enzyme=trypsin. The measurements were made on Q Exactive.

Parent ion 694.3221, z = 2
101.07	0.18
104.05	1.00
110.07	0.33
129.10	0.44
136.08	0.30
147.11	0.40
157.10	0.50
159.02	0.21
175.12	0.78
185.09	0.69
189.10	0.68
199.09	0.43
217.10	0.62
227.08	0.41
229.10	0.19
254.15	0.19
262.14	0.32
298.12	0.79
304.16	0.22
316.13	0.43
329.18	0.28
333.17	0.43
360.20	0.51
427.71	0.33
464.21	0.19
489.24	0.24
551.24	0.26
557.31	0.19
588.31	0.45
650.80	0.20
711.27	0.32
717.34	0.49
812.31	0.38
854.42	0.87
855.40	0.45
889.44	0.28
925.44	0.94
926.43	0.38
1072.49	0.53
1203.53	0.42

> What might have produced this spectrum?
SPMFAHEVEGQR [0.99]

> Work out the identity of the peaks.
101.07: Q immonium
104.05: M immonium
110.07: H immonium
157.10: a2
175.12: y1
185.09: b2
229.10: internal PM
298.12: b3-H2O
316.13: b3
360.20: y3
427.71: y7++
489.24: y4
588.31: y5
650.80: y11++
717.34: y6
854.42: y7
925.44: y8
1072.49: y9